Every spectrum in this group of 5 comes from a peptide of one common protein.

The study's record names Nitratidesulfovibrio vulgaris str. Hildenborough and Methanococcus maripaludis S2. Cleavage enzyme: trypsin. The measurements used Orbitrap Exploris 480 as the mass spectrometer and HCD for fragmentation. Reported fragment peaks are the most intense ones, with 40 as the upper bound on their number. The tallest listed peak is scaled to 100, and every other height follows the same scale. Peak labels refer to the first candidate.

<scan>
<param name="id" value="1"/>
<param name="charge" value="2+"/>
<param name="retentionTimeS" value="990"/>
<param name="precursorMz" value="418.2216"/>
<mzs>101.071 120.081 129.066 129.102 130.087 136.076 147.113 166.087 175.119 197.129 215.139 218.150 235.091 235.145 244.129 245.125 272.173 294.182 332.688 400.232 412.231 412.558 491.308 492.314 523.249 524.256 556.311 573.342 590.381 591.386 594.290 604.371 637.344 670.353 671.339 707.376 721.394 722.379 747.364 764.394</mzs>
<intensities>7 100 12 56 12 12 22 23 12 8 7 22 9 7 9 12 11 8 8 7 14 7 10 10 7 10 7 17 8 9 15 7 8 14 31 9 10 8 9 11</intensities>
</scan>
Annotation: 166.087 -> y(1) +F; 594.290 -> y(5); 707.376 -> y(6) +L; 764.394 -> y(7) +G; 129.066 -> b(2) +AG; 556.311 -> b(6); 670.353 -> b(7) +N; 747.364 -> y(7)-NH3; 101.071 -> a(2); 120.081 -> imm F
First choice: AGLKEGNF
Confidence: firm, 99%

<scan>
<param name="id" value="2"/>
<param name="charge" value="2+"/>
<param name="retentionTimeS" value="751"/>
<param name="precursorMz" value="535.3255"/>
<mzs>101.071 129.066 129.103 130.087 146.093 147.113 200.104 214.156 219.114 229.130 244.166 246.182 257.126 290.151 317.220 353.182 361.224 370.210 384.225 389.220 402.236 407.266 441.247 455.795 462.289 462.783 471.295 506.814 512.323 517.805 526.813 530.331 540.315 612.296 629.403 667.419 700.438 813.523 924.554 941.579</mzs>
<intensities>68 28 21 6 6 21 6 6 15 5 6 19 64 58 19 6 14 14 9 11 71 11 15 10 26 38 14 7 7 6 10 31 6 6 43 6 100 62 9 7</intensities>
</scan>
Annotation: 147.113 -> y(1) +K; 402.236 -> y(4) +PSA; 530.331 -> y(5) +K; 629.403 -> y(6) +V; 700.438 -> y(7) +A; 813.523 -> y(8) +L; 407.266 -> y(8)^2; 941.579 -> y(9) +Q; 471.295 -> y(9)^2; 506.814 -> y(10)^2 +A; 129.066 -> b(2) +GA; 257.126 -> b(3) +Q; 370.210 -> b(4) +L; 441.247 -> b(5) +A; 540.315 -> b(6) +V; 129.103 -> y(1)-H2O; 130.087 -> y(1)-NH3; 384.225 -> y(4)-H2O; 512.323 -> y(5)-H2O; 924.554 -> y(9)-NH3; 462.289 -> y(9)-H2O^2; 462.783 -> y(9)-NH3^2; 353.182 -> b(4)-NH3; 101.071 -> a(2); 229.130 -> a(3); 526.813 -> precursor-NH3^2; 200.104 -> int AQ
First choice: GAQLAVKPSAK
Confidence: firm, 99%

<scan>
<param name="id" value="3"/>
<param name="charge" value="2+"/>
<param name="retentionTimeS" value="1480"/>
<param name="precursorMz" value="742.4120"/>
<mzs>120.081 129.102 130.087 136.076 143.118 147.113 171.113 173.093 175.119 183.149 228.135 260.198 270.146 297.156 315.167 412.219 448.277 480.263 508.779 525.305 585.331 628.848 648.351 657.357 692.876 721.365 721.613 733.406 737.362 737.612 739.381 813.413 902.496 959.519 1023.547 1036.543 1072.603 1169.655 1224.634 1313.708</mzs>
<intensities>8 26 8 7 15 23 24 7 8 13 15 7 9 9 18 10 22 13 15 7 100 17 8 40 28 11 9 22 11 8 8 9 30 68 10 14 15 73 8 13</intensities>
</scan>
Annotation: 147.113 -> y(1) +K; 260.198 -> y(2) +I; 448.277 -> y(4) +TS; 902.496 -> y(8); 959.519 -> y(9) +G; 480.263 -> y(9)^2; 1072.603 -> y(10) +I; 1169.655 -> y(11) +P; 585.331 -> y(11)^2; 628.848 -> y(12)^2 +S; 1313.708 -> y(13) +G; 657.357 -> y(13)^2; 692.876 -> y(14)^2 +A; 171.113 -> b(2) +VA; 228.135 -> b(3) +G; 315.167 -> b(4) +S; 412.219 -> b(5) +P; 525.305 -> b(6) +I; 1036.543 -> b(11); 1224.634 -> b(13) +TS; 129.102 -> y(1)-H2O; 130.087 -> y(1)-NH3; 648.351 -> y(13)-H2O^2; 297.156 -> b(4)-H2O; 143.118 -> a(2); 733.406 -> precursor-H2O^2
First choice: VAGSPIGPNKDTSIK
Confidence: firm, 99%

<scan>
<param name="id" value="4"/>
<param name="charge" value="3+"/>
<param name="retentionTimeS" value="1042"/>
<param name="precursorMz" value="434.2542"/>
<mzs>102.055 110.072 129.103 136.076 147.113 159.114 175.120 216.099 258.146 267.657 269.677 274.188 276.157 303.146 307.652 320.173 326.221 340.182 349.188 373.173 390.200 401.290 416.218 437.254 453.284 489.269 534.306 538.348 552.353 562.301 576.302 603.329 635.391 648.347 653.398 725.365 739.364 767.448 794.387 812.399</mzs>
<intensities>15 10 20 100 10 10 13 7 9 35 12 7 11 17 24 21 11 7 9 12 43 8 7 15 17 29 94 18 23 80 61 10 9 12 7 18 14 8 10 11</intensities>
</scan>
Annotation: 175.120 -> y(1) +R; 274.188 -> y(2) +V; 437.254 -> y(3) +Y; 534.306 -> y(4) +P; 267.657 -> y(4)^2; 648.347 -> y(5) +N; 453.284 -> b(5); 552.353 -> b(6) +V; 653.398 -> b(7) +T; 767.448 -> b(8) +N; 635.391 -> b(7)-H2O; 216.099 -> int TN; 258.146 -> int GVT; 136.076 -> imm Y
First choice: KLGPGVTNPYVR
Confidence: firm, 99%

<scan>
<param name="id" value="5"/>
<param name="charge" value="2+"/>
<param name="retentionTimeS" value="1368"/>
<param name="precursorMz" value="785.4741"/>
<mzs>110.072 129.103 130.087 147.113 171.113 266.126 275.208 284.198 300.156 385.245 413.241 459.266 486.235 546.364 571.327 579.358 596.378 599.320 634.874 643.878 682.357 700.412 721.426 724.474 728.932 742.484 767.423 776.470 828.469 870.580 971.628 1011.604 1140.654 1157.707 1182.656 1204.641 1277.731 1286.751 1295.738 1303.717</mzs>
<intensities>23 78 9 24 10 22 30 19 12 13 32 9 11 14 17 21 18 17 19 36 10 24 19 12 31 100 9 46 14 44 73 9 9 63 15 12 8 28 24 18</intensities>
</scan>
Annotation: 147.113 -> y(1) +K; 275.208 -> y(2) +K; 546.364 -> y(5) +GTI; 742.484 -> y(7) +PV; 870.580 -> y(8) +K; 971.628 -> y(9) +T; 1157.707 -> y(10) +W; 579.358 -> y(10)^2; 1286.751 -> y(11) +E; 643.878 -> y(11)^2; 728.932 -> y(13)^2 +GI; 171.113 -> b(2) +LG; 284.198 -> b(3) +I; 413.241 -> b(4) +E; 599.320 -> b(5) +W; 828.469 -> b(7) +TK; 1182.656 -> b(11); 1295.738 -> b(12) +I; 129.103 -> y(1)-H2O; 130.087 -> y(1)-NH3; 724.474 -> y(7)-H2O; 634.874 -> y(11)-H2O^2; 682.357 -> b(6)-H2O; 1277.731 -> b(12)-H2O; 385.245 -> a(4); 571.327 -> a(5); 776.470 -> precursor-H2O^2; 300.156 -> int GIE; 486.235 -> int GIEW; 596.378 -> int PVGTIK
First choice: LGIEWTKPVGTIKK
Confidence: firm, 99%

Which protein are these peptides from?
5,10-methylenetetrahydromethanopterin reductase (mer, Q6M159, Methanococcus maripaludis).

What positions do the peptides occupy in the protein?
KLGPGVTNPYVR (57-68), LGIEWTKPVGTIKK (103-116), GAQLAVKPSAK (133-143), AGLKEGNF (249-256), VAGSPIGPNKDTSIK (296-310).

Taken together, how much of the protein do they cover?
60 of 320 residues; coverage 19%.